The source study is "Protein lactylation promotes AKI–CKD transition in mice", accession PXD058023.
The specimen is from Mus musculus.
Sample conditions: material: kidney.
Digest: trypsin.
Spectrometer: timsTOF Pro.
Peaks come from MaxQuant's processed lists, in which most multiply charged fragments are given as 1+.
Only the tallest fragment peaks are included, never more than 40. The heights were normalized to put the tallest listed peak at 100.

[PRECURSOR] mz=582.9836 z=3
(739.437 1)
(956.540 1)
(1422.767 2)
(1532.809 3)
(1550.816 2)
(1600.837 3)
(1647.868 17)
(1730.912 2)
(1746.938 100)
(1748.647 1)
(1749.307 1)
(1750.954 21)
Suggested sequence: VPQHK(hib)DFAHMPLLK (confidence 35%)
Measured neutral mass: 1745.929 Da
Peak identities: 956.54 is y8 | 1422.77 is y11 | 1550.82 is y12 | 1647.87 is y13 | 1600.84 is b13 | 1532.81 is y12-H2O | 1746.94 is prec